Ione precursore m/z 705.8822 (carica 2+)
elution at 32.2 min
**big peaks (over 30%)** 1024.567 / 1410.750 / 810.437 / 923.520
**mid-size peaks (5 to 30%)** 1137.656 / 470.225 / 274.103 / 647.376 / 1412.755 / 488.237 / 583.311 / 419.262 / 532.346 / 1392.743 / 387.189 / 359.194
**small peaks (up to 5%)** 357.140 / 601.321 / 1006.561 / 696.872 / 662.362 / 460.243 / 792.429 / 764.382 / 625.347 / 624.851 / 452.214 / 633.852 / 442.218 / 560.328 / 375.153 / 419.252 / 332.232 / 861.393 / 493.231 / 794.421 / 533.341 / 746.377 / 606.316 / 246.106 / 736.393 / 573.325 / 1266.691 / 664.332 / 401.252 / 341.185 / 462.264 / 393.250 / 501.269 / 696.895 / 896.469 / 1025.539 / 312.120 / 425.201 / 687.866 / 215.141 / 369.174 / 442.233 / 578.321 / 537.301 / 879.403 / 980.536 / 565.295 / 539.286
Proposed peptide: SGEITIYDISGKK
Conf.: 99%
Formula: C62H103N15O22; Calculated mass: 1409.7402 Da; Precursor error: +6.8 ppm; Matched intensity: 89%; Stretches of unproven order: G11-K13
Explained peaks:
- 215.141: internal-IT
- 246.106: a3
- 274.103: b3
- 332.232: y3
- 359.194: a4
- 369.174: b4-H2O
- 387.189: b4
- 401.252: y4-H2O
- 419.262: y4
- 460.243: a5
- 462.264: y8++
- 470.225: b5-H2O
- 488.237: b5
- 493.231: internal-TIYD
- 532.346: y5
- 560.328: y10-H2O++
- 573.325: a6
- 583.311: b6-H2O
- 601.321: b6
- 624.851: y11-H2O++
- 625.347: y11-NH3++
- 633.852: y11++
- 647.376: y6
- 662.362: y12++
- 696.872: precursor-H2O++
- 736.393: a7
- 746.377: b7-H2O
- 764.382: b7
- 792.429: y7-H2O
- 810.437: y7
- 861.393: b8-H2O
- 879.403: b8
- 923.520: y8
- 1006.561: y9-H2O
- 1024.567: y9
- 1137.656: y10
- 1266.691: y11
- 1410.750: precursor

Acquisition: Sample from Chryseobacterium nematophagum. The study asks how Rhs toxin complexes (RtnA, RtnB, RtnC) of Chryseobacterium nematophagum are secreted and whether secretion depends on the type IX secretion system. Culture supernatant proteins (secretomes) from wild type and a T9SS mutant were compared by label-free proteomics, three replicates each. Sample details: material: culture supernatant (secreted proteins); genotype: wild type; time: overnight culture; extract: TCA precipitation. Proteins were digested with trypsin. Instrument for these spectra: timsTOF HT.